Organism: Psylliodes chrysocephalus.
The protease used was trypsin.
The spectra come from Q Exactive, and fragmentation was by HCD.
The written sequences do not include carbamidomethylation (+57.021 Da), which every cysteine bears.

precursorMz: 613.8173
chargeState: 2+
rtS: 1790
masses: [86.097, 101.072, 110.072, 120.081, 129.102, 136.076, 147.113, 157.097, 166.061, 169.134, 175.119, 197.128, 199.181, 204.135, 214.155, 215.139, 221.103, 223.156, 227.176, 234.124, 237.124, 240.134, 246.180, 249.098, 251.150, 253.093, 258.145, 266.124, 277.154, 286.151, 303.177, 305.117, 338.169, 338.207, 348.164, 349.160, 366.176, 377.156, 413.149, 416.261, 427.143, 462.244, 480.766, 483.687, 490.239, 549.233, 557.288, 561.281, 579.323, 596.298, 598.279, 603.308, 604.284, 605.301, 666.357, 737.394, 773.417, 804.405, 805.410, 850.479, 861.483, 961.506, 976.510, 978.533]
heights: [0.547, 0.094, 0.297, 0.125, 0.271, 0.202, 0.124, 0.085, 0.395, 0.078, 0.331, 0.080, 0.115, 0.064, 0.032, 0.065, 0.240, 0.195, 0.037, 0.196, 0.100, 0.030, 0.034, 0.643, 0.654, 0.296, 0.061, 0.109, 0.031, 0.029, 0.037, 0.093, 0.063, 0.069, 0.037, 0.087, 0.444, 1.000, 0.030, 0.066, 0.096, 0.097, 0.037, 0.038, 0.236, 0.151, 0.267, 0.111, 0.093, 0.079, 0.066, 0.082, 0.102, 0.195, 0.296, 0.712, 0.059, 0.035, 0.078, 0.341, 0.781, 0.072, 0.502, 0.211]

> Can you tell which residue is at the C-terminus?
Arginine, symbol R.

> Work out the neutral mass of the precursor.
That works out to 1225.620 Da: (m/z − 1.00728) × 2.

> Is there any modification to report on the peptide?
Yes. Modification(s): cyclisation to pyroglutamate on the N-terminus.

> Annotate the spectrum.
175.119 (y1+) | 303.177 (y2+) | 416.261 (y3+) | 579.323 (y4+) | 666.357 (y5+) | 737.394 (y6+) | 850.479 (y7+) | 978.533 (y8+) | 249.098 (b2+) | 377.156 (b3+) | 490.239 (b4+) | 561.281 (b5+) | 286.151 (y2-NH3+) | 961.506 (y8-NH3+) | 480.766 (y8-H2O++) | 221.103 (a2+) | 349.160 (a3+) | 462.244 (a4+) | 605.301 (precursor-NH3++) | 266.124 (int HQ) | 277.154 (int YI) | 86.097 (Imm-L/I) | 101.072 (Imm-Q) | 110.072 (Imm-H) | 136.076 (Imm-Y)

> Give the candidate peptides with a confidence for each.
(-17.03)-QHQIASYIQR
Confidence in the match: 99%

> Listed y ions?
y1, y2, y3, y4, y5, y6, y7 and y8.